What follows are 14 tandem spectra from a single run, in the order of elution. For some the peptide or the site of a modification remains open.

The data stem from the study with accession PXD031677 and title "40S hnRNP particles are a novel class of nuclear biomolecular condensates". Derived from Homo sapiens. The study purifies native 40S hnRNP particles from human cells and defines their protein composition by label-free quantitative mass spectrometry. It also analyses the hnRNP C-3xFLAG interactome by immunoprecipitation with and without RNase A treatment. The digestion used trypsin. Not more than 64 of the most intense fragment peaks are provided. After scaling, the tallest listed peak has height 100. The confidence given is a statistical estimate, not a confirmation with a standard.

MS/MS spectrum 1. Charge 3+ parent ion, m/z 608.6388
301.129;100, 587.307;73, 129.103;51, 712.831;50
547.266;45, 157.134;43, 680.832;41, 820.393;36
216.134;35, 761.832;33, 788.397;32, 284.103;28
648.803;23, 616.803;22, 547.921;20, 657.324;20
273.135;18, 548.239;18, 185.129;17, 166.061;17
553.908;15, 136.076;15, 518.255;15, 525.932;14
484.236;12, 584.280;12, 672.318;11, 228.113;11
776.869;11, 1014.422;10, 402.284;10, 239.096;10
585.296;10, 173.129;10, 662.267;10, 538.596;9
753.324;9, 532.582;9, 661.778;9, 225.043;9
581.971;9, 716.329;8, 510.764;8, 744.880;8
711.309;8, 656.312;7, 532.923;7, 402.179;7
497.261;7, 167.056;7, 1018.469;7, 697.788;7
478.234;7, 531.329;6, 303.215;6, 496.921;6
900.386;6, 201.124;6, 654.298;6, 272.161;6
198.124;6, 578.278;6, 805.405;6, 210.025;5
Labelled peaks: y10(2+) (510.764), y11(2+) +M[+15.9949] (584.280), y12(2+) +E (648.803), y13(2+) +Q (712.831), y14(3+) +K (518.255), y15(2+) +S (820.393), y15(3+) (547.266), b2 +AL (185.129), b3 +S (272.161), y12-64(2+) (616.803), y13-64(2+) (680.832), y15-64(2+) (788.397), a2 (157.134), parent-64(3+) (587.307)
First choice: ALSKQEM[+15.9949]ASASSSQR[+14.0157]GR, outside chance
Precursor neutral mass: 1822.895 Da

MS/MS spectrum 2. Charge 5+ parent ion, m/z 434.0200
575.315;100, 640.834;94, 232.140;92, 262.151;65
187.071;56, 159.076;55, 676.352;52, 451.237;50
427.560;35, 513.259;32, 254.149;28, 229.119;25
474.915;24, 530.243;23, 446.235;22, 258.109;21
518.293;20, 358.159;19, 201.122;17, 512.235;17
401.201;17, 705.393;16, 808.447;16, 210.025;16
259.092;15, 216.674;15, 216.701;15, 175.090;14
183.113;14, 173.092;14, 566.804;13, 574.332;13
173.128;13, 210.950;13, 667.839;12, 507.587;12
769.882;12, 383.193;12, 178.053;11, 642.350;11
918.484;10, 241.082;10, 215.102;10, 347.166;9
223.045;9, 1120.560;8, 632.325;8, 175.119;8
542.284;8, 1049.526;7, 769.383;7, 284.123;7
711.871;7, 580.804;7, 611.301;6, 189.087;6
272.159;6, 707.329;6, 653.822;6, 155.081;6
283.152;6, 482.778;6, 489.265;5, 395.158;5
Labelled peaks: y1 +R (175.119), y2 +G (232.140), y3 +D (347.166), y4 +V (446.235), y5 +K (574.332), y7 +PH (808.447), y8(2+) +R (482.778), y9(2+) +A (518.293), y10(2+) +N (575.315), y11(2+) +M (640.834), y11(3+) (427.560), y12(2+) +A (676.352), y12(3+) (451.237), y13(2+) +A (711.871), y13(3+) (474.915), y14(2+) +D (769.383), y14(3+) (513.259), b2 +AT (173.092), b3 +V (272.159), b4 +E (401.201), b5 +E (530.243), y10-17(2+) (566.804), y11-17(2+) (632.325), y12-17(2+) (667.839), b2-18 (155.081), b3-18 (254.149), b4-18 (383.193), b5-18 (512.235), b6-18 (611.301), internal-DA-28 (159.076), internal-TV-28 (173.128), internal-TV-18 (183.113), internal-DA (187.071), internal-TV (201.122), internal-VD (215.102), internal-VE (229.119), internal-EE-18 (241.082), internal-DAA (258.109), internal-EE (259.092), internal-VEE (358.159), y14(2+) isotope (769.882)
First choice: ATVEEVDAAMNARPHKVDGR, secure
Molecular formula: C89H148N30O31S
Mass error: -0.5 ppm
Cleavages seen: 17 of 19
Precursor neutral mass: 2165.064 Da
Order not shown by the fragments: A1-T2, P14-H15

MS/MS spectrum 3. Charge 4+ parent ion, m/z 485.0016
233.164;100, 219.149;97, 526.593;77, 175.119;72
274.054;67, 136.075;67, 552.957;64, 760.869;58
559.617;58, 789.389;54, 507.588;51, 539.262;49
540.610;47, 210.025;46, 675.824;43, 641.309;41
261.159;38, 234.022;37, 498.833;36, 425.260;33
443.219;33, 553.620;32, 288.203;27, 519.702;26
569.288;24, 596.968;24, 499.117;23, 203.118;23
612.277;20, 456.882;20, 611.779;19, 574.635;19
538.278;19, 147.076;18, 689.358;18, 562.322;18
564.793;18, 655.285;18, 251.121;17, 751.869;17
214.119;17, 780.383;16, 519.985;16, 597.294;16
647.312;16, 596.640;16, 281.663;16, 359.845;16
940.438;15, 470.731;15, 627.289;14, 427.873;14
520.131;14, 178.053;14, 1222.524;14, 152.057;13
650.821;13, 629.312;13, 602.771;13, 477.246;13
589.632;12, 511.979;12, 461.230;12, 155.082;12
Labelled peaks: y1 +R (175.119), y2 +L (288.203), y3 +H (425.260), y4 +H (562.322), y4(2+) (281.663), y7(2+) +TEE (461.230), y9(2+) +ED[+57.0215] (611.779), y10(2+) +K (675.824), y12(2+) +GI (760.869), y12(3+) (507.588), y13(2+) +G (789.389), y13(3+) (526.593), y14(3+) +V (559.617), b2 +IF (261.159), y9-18(2+) (602.771), y12-18(2+) (751.869), y13-18(2+) (780.383), a2 (233.164), internal-VGG (214.119), y9(2+) isotope (612.277)
First choice: IFVGGIKED[+57.0215]TEEHHLR, uncertain; IFVGGIKE[+57.0215]DTEEHHLR, outside chance
Precursor neutral mass: 1935.977 Da

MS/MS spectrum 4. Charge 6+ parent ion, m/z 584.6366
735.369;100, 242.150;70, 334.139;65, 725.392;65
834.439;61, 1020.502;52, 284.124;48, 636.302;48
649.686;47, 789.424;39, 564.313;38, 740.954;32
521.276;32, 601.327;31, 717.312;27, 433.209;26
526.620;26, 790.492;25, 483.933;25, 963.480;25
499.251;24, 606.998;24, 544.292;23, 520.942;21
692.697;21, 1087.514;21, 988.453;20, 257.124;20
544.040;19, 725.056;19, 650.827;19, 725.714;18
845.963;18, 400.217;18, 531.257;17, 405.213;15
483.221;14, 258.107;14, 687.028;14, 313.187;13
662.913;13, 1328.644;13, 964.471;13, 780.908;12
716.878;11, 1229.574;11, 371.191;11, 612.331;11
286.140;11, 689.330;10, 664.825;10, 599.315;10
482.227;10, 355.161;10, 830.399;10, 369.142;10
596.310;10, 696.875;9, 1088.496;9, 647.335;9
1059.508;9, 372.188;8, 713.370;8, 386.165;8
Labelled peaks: y6 (789.424), y11(2+) (696.875), y12(2+) +G (725.392), y12(3+) (483.933), y13(3+) +Q (526.620), y14(2+) +L (845.963), y14(3+) (564.313), y15(3+) +Q (606.998), y17(3+) +GA (649.686), y18(3+) +E (692.697), y19(3+) +P (725.056), b2 +IQ (242.150), b3 +A (313.187), b5 +GE (499.251), b6 +I (612.331), b12 (1229.574), b13 +V (1328.644), b13(2+) (664.825), y12-17(2+) (716.878), y13-17(2+) (780.908), b5-17 (482.227), internal-QAG (257.124), internal-AGE (258.107), internal-PEG (284.124), internal-PEGA (355.161), internal-AGEI (371.191), internal-QAGE (386.165), internal-KDGV (400.217), internal-PEGAQ (483.221)
First choice: IQAGEIGEMKDGVPEGAQLQGPVHRNPTYRPR as its M+2 isotope, probable
Molecular formula: C150H242N48O47S
Cleavages seen: 14 of 31
Source protein: Y-box-binding protein 3 (YBX3, P16989)
Precursor neutral mass: 3501.776 Da (M+2 peak)
Order not shown by the fragments: I1-Q2, G4-E5, G7-G12, G16-A17, P22-N26, P27-R32

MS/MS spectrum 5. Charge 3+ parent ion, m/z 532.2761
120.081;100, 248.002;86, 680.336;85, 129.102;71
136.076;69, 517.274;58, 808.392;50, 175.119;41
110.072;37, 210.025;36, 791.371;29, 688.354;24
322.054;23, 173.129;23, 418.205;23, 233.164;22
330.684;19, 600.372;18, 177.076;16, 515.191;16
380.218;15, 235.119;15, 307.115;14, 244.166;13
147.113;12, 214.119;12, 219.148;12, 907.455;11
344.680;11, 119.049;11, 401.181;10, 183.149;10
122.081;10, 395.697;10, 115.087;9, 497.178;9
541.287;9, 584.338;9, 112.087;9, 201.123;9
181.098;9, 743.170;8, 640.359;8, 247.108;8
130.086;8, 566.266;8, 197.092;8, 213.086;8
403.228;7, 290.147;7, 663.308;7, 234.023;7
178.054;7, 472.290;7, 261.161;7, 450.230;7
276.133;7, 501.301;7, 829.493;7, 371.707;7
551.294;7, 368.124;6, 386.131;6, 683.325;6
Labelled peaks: y1 +R (175.119), y3 +NE (418.205), y4 +V (517.274), y5 +Y (680.336), y6 +Q (808.392), y7 +V (907.455), b5 (541.287), b6 +F (688.354), b6(2+) (344.680), y3-17 (401.181), y5-17 (663.308), y6-17 (791.371), y6-18(2+) (395.697), internal-VN (214.119), internal-GFA (276.133), imm. H (110.072), imm. R-17 (112.087), imm. F (120.081), imm. Y (136.076)
First choice: HKGFAFVQYVNER, secure
Molecular formula: C74H107N21O19
Mass error: +0.8 ppm
Cleavages seen: 7 of 12
Source protein: Heterogeneous nuclear ribonucleoproteins C1/C2 (HNRNPC, P07910)
Precursor neutral mass: 1593.806 Da
Order not shown by the fragments: H1-A5, N11-E12

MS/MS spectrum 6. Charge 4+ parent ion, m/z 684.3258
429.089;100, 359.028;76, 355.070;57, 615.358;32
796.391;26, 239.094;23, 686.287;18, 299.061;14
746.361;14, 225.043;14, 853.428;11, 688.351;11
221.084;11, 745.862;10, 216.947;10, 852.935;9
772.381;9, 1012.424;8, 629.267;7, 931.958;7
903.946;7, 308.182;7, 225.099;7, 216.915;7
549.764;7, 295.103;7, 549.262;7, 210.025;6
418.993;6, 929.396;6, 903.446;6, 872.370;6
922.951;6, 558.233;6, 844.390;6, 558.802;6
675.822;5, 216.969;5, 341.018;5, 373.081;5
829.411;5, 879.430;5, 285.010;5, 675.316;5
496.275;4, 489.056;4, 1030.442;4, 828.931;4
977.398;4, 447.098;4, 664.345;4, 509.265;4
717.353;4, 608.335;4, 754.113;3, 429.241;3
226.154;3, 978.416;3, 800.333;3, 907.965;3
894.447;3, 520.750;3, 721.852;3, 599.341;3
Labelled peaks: y5 (615.358), y5(2+) (308.182), y8(2+) +MRD (509.265), y9(2+) +V (558.802), y10(2+) +V (608.335), y11(2+) +C[+57.0215] (688.351), y12(2+) +D (745.862), y13(2+) +T (796.391), y14(2+) +L (852.935), y15(2+) +T (903.446), y16(2+) +G (931.958), b2 +SH (225.099), b4 +FE[+57.0215] (558.233), b5 +Q (686.287), b6 +W (872.370), b7 +G (929.396), b8 +T (1030.442), y10-18(2+) (599.341), y15-18(2+) (894.447), y16-18(2+) (922.951), b8-18 (1012.424), y12(2+) isotope (746.361), y15(2+) isotope (903.946)
First choice: SHFE[+57.0215]QWGTLTDC[+57.0215]VVMRDPNTKR, uncertain; SH[+57.0215]FEQWGTLTDC[+57.0215]VVMRDPNTKR, outside chance; [+57.0215]-SHFEQWGTLTDC[+57.0215]VVMRDPNTKR, outside chance
Precursor neutral mass: 2733.274 Da

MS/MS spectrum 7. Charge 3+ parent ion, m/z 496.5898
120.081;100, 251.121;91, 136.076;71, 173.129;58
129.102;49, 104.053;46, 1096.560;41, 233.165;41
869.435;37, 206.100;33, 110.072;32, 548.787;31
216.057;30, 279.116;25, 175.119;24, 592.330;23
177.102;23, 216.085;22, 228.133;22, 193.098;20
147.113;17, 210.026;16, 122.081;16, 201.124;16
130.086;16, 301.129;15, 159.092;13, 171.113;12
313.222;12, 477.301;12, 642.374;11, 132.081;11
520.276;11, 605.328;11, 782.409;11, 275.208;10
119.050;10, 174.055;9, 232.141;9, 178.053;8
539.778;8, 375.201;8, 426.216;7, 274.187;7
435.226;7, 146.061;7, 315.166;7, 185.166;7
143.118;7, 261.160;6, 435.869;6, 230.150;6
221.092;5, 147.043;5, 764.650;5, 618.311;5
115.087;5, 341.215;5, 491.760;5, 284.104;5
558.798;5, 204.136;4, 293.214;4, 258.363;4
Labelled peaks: y1 +K (147.113), y2 +K (275.208), y4 +TT (477.301), y5 +D (592.330), y6 +W[+3.9949] (782.409), y7 +S (869.435), y7(2+) (435.226), y8(2+) +L (491.760), y9(2+) +G (520.276), y10 +G (1096.560), y10(2+) (548.787), y11(2+) +I (605.328), b2 +MF (279.116), y1-18 (129.102), y1-17 (130.086), y4-18(2+) (230.150), y7-18(2+) (426.216), y10-18(2+) (539.778), a2 (251.121), internal-IG-28 (143.118), internal-IG (171.113), internal-LS-28 (173.129), internal-LS (201.124), internal-IGG (228.133), internal-FI-28 (233.165), internal-FI (261.160), internal-GGLS (315.166), internal-FIGG (375.201), imm. M (104.053), imm. F (120.081), imm. W (159.092)
First choice: MFIGGLSW[+3.9949]DTTKK, probable
Molecular formula: C67H106N16O20S
Mass error: -1.0 ppm
Cleavages seen: 10 of 12
Source protein: Heterogeneous nuclear ribonucleoprotein D0 (HNRNPD, Q14103)
Precursor neutral mass: 1486.748 Da
Order not shown by the fragments: M1-F2

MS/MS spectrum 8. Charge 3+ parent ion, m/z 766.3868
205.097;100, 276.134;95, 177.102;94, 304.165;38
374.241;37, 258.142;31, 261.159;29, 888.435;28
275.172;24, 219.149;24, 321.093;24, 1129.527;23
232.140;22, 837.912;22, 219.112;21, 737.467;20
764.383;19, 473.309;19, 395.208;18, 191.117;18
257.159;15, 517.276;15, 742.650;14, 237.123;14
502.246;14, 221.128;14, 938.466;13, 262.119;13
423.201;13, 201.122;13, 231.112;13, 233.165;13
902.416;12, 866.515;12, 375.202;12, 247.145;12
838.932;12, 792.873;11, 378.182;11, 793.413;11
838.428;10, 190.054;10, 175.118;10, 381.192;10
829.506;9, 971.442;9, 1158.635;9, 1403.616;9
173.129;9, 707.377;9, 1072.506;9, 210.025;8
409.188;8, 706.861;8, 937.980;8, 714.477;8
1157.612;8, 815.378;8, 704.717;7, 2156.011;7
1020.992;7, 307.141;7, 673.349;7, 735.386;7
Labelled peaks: y2 +QK (275.172), y3 +V (374.241), y4 +V (473.309), y6 +KI (714.477), y7 +D (829.506), y12(2+) (706.861), y13(2+) +D (764.383), y14(2+) +F (837.912), y15(2+) +T (888.435), y16(2+) +V (937.980), b2 +GF (205.097), b3 +A (276.134), b4 +F (423.201), y2-18 (257.159), y2-17 (258.142), a2 (177.102), a4 (395.208), internal-VT-28 (173.129), internal-FA-28 (191.117), internal-VT (201.122), internal-FA (219.112), internal-FV-28 (219.149), internal-FV (247.145)
First choice: GFAFVTFDDH[+15.9949]DTVDKIVVQK, favoured
Precursor neutral mass: 2296.139 Da

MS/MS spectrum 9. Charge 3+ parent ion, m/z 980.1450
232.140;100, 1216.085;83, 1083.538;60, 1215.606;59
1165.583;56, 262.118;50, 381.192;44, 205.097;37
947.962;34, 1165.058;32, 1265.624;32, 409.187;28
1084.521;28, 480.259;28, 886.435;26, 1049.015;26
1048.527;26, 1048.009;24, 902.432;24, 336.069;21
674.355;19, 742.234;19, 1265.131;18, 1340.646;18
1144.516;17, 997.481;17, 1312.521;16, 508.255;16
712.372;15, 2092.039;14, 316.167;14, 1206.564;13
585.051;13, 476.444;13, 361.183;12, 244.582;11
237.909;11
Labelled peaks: y2 +GR (232.140), y17(2+) (947.962), y19(2+) +TV (1048.009), y20(2+) +A (1083.538), y21(2+) +Y (1165.058), y22(2+) +T (1215.606), y23(2+) +V (1265.131), b2 +GF (205.097), b3 +G (262.118), b4 +F (409.187), b5 +V (508.255), a4 (381.192), a5 (480.259), y23(2+) isotope (1265.624)
First choice: GFGFVTYATVEEVDAAMNARPHKVDGR as its M+1 isotope, favoured
Precursor neutral mass: 2937.413 Da (M+1 peak)

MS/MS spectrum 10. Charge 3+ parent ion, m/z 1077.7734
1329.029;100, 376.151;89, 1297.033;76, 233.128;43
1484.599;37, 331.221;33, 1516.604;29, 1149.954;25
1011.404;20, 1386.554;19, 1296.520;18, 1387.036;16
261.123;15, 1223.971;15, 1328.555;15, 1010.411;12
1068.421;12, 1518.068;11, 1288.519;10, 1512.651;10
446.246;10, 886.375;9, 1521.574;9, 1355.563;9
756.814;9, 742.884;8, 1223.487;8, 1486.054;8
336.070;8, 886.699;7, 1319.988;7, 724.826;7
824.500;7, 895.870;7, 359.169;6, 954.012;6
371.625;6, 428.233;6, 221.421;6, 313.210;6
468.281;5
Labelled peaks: none
First choice: unidentified
Precursor neutral mass: 3230.298 Da

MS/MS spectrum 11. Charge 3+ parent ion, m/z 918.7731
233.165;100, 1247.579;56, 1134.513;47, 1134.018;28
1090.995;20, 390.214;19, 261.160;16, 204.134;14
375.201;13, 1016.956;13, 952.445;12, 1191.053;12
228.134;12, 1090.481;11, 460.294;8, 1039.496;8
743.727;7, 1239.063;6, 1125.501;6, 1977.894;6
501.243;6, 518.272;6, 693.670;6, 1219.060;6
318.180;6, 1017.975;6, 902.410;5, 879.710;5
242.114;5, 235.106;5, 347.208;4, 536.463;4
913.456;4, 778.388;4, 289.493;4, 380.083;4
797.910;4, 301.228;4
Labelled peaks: y2 +GK (204.134), y3 +W (390.214), y4 +Q (518.272), y15(2+) (952.445), y16(2+) +E (1016.956), y18(2+) +SF (1134.018), y20(2+) +GL (1219.060), y21(2+) +G (1247.579), b2 +FI (261.160), b3 +G (318.180), b4 +G (375.201), y4-17 (501.243), y18-17(2+) (1125.501), y21-17(2+) (1239.063), a2 (233.165), a4 (347.208), internal-IGG (228.134), internal-SF (235.106), y18(2+) isotope (1134.513)
First choice: FIGGLSFETTEESLRNYYEQWGK, probable
Molecular formula: C126H180N30O40
Mass error: +0.1 ppm
Cleavages seen: 9 of 22
Source protein: Heterogeneous nuclear ribonucleoproteins A2/B1 (HNRNPA2B1, P22626)
Precursor neutral mass: 2753.297 Da
Order not shown by the fragments: F1-I2, S6-F7, T9-E19, G22-K23

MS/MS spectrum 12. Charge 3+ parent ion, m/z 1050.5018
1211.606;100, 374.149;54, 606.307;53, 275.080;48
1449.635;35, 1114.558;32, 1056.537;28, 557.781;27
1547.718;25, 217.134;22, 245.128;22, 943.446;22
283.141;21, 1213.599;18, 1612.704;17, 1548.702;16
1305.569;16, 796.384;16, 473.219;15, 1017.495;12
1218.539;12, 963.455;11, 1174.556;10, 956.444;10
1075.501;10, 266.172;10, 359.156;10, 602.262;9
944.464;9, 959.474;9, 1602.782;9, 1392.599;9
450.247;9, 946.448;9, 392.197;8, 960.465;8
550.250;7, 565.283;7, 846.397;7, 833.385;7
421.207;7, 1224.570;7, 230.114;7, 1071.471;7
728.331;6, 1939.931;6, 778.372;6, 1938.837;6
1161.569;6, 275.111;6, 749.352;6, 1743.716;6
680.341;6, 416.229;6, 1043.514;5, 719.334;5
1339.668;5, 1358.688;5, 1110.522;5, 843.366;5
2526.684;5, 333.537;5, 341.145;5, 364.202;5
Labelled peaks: y3 +FIH (416.229), y8 (1017.495), y9 +P (1114.558), y9(2+) (557.781), y10 +P (1211.606), y10(2+) (606.307), y11 +F (1358.688), y13 +PF (1602.782), b2 +NC[+57.0215] (275.080), b3 +V (374.149), b4 +V (473.219), b5 +E (602.262), b13 (1547.718), internal-PF-28 (217.134), internal-PF (245.128), internal-PFF (392.197), internal-PPPE (421.207), internal-PPPEE (550.250), internal-PEEFVF (749.352)
First choice: NC[+57.0215]VVELNFGQKEEPFFPPPEEFVFIH, probable
Molecular formula: C149H209N33O41S
Mass error: -5.4 ppm
Cleavages seen: 10 of 25
Source protein: Heterogeneous nuclear ribonucleoprotein U-like protein 2 (HNRNPUL2, Q1KMD3)
Precursor neutral mass: 3148.484 Da
Order not shown by the fragments: N1-C2, L6-E13, P14-F15, P19-V23, F24-H26

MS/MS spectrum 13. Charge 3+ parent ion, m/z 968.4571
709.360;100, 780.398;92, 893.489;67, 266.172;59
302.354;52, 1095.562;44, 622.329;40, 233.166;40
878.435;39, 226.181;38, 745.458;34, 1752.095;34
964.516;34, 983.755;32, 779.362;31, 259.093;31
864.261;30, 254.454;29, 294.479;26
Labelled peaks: y5 (622.329), y6 +S (709.360), y7 +A (780.398), y8 +I (893.489), y9 +A (964.516), y10 +M (1095.562), b7-17 (779.362), internal-EE (259.093)
First choice: C[+57.0215]KGFGFVTMTNYEEAAMAIASLNGYR as its M+2 isotope, uncertain
Precursor neutral mass: 2902.349 Da (M+2 peak)

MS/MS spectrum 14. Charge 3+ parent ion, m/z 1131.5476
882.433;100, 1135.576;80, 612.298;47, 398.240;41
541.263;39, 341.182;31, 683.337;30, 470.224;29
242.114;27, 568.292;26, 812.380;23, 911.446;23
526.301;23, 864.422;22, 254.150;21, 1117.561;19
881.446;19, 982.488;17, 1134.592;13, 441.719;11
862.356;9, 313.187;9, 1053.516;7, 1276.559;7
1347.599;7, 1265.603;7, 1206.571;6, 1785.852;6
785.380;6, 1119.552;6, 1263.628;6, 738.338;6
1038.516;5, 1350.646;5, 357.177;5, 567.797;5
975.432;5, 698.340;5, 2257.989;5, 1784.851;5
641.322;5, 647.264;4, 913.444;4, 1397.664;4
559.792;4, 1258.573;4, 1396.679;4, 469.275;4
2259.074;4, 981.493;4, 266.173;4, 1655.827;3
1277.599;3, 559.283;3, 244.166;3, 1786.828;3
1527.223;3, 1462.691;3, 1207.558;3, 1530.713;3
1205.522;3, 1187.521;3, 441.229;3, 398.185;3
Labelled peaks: none
First choice: no peptide assigned
Precursor neutral mass: 3391.621 Da